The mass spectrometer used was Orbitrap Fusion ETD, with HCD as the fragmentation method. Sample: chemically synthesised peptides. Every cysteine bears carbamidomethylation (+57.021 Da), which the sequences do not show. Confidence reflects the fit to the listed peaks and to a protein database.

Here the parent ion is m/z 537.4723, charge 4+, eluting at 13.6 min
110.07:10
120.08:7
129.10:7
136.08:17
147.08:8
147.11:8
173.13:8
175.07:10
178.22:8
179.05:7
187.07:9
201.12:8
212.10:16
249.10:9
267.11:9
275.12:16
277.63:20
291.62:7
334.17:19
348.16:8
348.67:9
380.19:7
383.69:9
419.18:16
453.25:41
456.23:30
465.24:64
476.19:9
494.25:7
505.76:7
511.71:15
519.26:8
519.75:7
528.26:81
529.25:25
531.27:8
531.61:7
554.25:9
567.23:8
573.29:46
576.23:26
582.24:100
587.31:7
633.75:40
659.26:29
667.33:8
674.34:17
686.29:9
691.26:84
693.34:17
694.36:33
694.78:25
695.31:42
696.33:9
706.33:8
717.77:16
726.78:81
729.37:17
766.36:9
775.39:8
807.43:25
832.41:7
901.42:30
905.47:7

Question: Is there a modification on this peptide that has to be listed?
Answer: Reportable modification: yes; oxidation on M15.

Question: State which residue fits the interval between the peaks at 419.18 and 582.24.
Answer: Peak-to-peak difference 163.06; matches tyrosine (Y), residue mass 163.06.

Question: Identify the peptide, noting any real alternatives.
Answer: {"HHSGYLADDEASHSM[+15.9949]CSAR": 0.99}

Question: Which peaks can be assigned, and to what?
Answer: 110.07 H immonium, 136.08 Y immonium, 187.07 int AD, 275.12 b2, 291.62 b5++, 348.16 b6++, 383.69 b7++, 419.18 b4, 476.19 y8++, 511.71 y9++, 554.25 a5, 567.23 y10-H2O++, 576.23 y10++, 582.24 b5, 633.75 y11++, 659.26 y12-CH4SO++, 667.33 a6, 691.26 y12++, 694.78 y13-CH4SO++, 695.31 b6, 696.33 b6 isotope, 717.77 y13-H2O++, 726.78 y13++, 766.36 b7

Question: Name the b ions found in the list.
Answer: b2, b4, b5, b6 and b7.